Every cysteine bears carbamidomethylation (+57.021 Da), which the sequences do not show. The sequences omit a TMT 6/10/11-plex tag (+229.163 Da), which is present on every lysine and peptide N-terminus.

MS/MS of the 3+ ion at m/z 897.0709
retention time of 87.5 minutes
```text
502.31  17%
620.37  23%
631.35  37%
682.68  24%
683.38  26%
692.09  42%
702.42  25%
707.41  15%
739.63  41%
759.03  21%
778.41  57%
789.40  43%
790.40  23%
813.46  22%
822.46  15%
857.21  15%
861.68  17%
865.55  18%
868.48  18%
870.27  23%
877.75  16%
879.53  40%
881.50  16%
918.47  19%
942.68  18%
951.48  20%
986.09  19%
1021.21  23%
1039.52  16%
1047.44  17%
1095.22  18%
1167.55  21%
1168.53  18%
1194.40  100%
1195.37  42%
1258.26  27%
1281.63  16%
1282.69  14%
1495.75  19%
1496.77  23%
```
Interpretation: NLYSCGDQNTLM[Oxidation]EESAEQAQR, probability 99%
Molecular formula: C105[13C]4H174N31[15N]O43S2
Precursor mass error: -1.8 ppm
Cleavages seen: 14 of 20
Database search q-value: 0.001
Source protein: Dynamin-1 (Dnm1, P39053)
Protein's organism: Mus musculus
Precursor neutral mass: 2688.191 Da
Peptide ends: one end was not made by the enzyme
Residues the ladder does not order: N1-Y3, C5-D7, Q18-Q20
Assigned peaks: 502.31 -> y4 | 620.37 -> b3 | 631.35 -> y5 | 692.09 -> b10^2+ | 702.42 -> y6 | 707.41 -> b4 | 739.63 -> b11-H2O^2+ | 789.40 -> y7 | 790.40 -> y7 isotope | 918.47 -> y8 | 1021.21 -> b16-H2O^2+ | 1039.52 -> b7 | 1047.44 -> y9 | 1167.55 -> b8 | 1168.53 -> b8 isotope | 1194.40 -> y10 or b19^2+ | 1258.26 -> b20^2+ | 1281.63 -> b9 | 1282.69 -> b9 isotope | 1495.75 -> b11

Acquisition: In terms of species, the sample is from Mus musculus. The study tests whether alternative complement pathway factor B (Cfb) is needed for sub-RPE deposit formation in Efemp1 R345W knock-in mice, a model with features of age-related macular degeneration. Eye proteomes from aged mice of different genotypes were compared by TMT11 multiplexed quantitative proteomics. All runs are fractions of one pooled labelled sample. Proteins were subjected to digestion with trypsin. Acquisition: CID on Orbitrap Fusion Lumos. Fragment tolerance: 0.5 m/z.